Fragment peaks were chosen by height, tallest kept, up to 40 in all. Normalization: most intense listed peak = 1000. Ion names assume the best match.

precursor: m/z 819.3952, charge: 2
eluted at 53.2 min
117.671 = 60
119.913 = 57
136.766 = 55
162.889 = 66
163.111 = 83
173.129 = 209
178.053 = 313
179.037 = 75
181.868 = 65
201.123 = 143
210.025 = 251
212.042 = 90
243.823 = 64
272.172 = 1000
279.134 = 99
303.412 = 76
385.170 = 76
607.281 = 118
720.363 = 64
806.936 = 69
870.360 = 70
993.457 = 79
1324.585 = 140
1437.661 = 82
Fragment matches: 173.129 [a2]; 201.123 [b2]; 272.172 [y2]; 607.281 [y5]; 720.363 [y6]; 1324.585 [y11]; 1437.661 [y12]
Peptide matches:
* SLIDSEC[Carbamidomethyl]LLYGDPR (prob. 90%)
Error: -0.5 ppm
Share of listed intensity explained: 52%
Bond coverage: 5 of 13
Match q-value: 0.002
Cleavage: one end was not made by the enzyme
Residues whose order the peaks leave open: S1-L2, D4-L8, Y10-D12, P13-R14

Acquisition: The digest was prepared with trypsin. For these measurements the instrument was Q Exactive and fragmentation was done by HCD.